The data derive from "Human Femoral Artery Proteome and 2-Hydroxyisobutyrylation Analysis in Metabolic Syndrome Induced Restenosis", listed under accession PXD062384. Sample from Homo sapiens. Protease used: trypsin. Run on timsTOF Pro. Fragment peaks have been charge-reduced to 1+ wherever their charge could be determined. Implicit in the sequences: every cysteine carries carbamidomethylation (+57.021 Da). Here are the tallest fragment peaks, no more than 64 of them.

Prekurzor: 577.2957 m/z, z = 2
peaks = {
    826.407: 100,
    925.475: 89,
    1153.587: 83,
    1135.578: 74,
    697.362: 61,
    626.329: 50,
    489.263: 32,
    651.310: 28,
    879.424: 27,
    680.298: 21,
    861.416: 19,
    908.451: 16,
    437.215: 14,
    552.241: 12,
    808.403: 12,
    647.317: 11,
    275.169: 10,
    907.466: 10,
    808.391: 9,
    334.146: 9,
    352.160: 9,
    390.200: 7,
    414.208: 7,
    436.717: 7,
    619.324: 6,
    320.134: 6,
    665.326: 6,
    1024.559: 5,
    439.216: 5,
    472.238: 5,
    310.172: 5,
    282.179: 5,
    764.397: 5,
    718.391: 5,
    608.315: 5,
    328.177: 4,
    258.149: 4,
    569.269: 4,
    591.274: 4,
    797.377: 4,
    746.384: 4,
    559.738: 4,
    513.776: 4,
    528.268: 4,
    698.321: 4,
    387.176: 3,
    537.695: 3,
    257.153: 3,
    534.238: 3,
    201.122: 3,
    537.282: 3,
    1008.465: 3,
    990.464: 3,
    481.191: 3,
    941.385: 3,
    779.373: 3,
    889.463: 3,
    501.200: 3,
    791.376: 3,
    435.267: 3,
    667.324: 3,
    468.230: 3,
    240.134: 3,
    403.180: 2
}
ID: EVVEAHVDQK (99%)
Monoisotopic mass: 1152.5775 Da
Mass error: -0.6 ppm
Bond coverage: 7 of 9
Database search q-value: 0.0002
Organism: Homo sapiens
Observed mass: 1152.577 Da
Identified fragments: 201.12 = a2, 258.15 = y2-NH3, 275.17 = y2, 310.17 = b3-H2O, 352.16 = internal-HVD, 390.20 = y3, 437.22 = internal-VEAH, 439.22 = b4-H2O, 472.24 = y4-NH3, 489.26 = y4, 528.27 = b5, 608.32 = y5-H2O, 626.33 = y5, 647.32 = b6-H2O, 665.33 = b6, 697.36 = y6, 746.38 = b7-H2O, 764.40 = b7, 808.39 = y7-H2O, 826.41 = y7, 861.42 = b8-H2O, 879.42 = b8, 907.47 = y8-H2O, 908.45 = y8-NH3, 925.48 = y8, 990.46 = b9-NH3, 1153.59 = prec